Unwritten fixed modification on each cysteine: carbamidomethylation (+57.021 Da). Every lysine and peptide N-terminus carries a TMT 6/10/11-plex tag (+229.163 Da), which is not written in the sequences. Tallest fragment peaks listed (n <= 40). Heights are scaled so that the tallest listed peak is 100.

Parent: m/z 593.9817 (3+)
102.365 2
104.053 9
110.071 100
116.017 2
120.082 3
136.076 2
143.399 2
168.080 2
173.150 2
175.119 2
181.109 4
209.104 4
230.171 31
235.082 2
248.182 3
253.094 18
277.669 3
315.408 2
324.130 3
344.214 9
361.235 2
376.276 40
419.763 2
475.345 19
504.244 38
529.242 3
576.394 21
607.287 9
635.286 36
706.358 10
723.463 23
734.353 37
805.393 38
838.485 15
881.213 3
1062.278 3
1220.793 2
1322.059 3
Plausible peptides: {"NCMVAHDFTVK": 0.99}
Modifications: only the fixed ones
Molecular formula: C72[13C]8H128N18[15N]2O21S2
Calculated mass: 1778.9213 Da
Precursor error: +1.1 ppm
Bond coverage: 10 of 10
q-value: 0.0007
From protein: Insulin receptor (INSR, P06213)
Protein positions: 1164-1174
Protein's organism: Homo sapiens
Order taken from the database: none
Explained peaks: 376.276 (y1); 475.345 (y2); 576.394 (y3); 723.463 (y4); 838.485 (y5); 344.214 (b1); 504.244 (b2); 635.286 (b3); 734.353 (b4); 805.393 (b5); 529.242 (b7^2); 607.287 (a3); 706.358 (a4); 181.109 (int(AH-CO)); 209.104 (int(AH)); 253.094 (int(HD)); 324.130 (int(AHD)); 104.053 (imm M); 110.071 (imm H); 120.082 (imm F); 230.171 (tag ion)

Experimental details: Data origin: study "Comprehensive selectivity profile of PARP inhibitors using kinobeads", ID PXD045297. Source species: Homo sapiens. Conditions of this sample: material: lysate mix of HEK293, K-562, HepG2 cells and placenta; method: kinobeads pull-down, TMT labelled. enzyme=trypsin.